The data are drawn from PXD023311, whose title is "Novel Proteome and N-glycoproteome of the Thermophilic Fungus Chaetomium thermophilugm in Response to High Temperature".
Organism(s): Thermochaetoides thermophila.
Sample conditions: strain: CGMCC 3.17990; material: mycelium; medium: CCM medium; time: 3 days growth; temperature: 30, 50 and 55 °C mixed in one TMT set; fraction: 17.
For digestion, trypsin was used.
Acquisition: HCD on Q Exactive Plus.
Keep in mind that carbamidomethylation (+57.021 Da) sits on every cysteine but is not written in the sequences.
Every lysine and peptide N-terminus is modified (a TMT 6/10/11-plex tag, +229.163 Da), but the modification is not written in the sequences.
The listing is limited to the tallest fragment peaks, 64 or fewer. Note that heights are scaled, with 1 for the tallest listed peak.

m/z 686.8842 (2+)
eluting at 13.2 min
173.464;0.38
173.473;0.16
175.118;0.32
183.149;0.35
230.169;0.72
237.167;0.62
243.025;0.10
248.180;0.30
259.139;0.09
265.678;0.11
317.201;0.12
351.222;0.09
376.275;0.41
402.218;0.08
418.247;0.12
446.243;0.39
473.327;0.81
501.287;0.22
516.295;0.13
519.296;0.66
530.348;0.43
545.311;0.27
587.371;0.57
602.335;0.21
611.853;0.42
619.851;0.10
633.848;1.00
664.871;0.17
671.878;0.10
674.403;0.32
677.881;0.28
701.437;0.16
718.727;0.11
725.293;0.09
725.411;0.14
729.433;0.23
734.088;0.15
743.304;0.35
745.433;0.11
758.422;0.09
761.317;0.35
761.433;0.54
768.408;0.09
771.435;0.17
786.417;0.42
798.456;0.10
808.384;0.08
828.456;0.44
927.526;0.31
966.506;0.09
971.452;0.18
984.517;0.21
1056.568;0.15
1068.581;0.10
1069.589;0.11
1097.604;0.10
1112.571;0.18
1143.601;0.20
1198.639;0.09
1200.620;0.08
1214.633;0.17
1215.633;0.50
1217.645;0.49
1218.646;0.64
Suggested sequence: SEVGPSPTLTR
ID confidence: near certain
Calculated mass: 1371.7561 Da | Error: -1.6 ppm | Intensity explained: 27% | Bonds covered: 8 of 10 | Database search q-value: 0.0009 | Observed mass: 1371.754 Da | Residues whose order the peaks leave open: P5-S6, P7-T8
Peak annotations: 175.118 [y1] | 230.169 [whole tag] | 259.139 [y2-17] | 317.201 [b1] | 418.247 [a2] | 446.243 [b2] | 545.311 [b3] | 602.335 [b4] | 677.881 [prec-18^2+] | 758.422 [a6] | 768.408 [b6-18] | 771.435 [y7] | 786.417 [b6] | 828.456 [y8] | 927.526 [y9] | 966.506 [b8-18] | 984.517 [b8] | 1056.568 [y10] | 1097.604 [b9] | 1198.639 [b10]